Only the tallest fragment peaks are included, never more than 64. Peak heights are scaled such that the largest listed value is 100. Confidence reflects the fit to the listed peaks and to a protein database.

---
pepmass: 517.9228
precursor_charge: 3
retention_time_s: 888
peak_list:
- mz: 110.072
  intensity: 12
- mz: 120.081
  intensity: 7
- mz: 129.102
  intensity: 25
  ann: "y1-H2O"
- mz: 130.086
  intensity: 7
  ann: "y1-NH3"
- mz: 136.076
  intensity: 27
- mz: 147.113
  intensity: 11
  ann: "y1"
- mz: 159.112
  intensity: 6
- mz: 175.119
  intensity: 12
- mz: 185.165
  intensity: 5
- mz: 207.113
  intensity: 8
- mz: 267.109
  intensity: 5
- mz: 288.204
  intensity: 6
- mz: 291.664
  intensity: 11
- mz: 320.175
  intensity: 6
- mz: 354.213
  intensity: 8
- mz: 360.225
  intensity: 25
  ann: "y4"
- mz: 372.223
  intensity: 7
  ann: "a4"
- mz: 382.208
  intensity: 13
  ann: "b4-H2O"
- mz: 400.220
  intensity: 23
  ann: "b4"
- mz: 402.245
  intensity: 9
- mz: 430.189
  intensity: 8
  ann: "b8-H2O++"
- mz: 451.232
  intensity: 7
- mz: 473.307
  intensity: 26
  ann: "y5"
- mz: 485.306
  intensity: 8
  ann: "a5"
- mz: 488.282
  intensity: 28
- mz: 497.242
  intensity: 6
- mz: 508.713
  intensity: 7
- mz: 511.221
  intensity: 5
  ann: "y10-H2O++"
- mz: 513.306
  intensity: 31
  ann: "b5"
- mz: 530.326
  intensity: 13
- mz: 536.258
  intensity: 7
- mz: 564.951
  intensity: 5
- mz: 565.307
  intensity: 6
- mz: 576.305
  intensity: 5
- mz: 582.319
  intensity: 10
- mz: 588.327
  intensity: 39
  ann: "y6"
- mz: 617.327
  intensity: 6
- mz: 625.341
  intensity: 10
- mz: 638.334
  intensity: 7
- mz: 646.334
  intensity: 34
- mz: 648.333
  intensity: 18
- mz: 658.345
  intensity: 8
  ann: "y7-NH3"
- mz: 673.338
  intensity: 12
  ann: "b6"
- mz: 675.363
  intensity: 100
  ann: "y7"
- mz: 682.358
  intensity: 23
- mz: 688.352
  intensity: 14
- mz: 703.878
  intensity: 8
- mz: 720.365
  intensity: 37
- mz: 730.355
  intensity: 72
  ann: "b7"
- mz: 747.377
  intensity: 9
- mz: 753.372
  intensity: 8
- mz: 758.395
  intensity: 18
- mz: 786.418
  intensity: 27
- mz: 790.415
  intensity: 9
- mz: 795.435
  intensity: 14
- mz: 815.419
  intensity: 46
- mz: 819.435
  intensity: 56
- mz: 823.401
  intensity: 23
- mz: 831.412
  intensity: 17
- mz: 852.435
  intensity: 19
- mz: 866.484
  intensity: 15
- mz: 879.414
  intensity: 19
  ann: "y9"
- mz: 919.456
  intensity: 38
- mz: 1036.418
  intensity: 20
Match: KGVDIC(+57.02)GM(+15.99)SDLGGVK 99%
Modified residues: carbamidomethylation on C6 and oxidation on M8 | Precursor error: +2.1 ppm | Residues the ladder does not order: K1-D4, G12-V14

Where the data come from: The sample was sourced from Polytomella sp. SAG 198.80. Recorded for this sample: strain: SAG 198.80; material: cells; medium: HBP medium with butyrate (1 gC/L); time: exponential growth phase. Proteins were digested with trypsin. Note that the instrument was Q Exactive HF.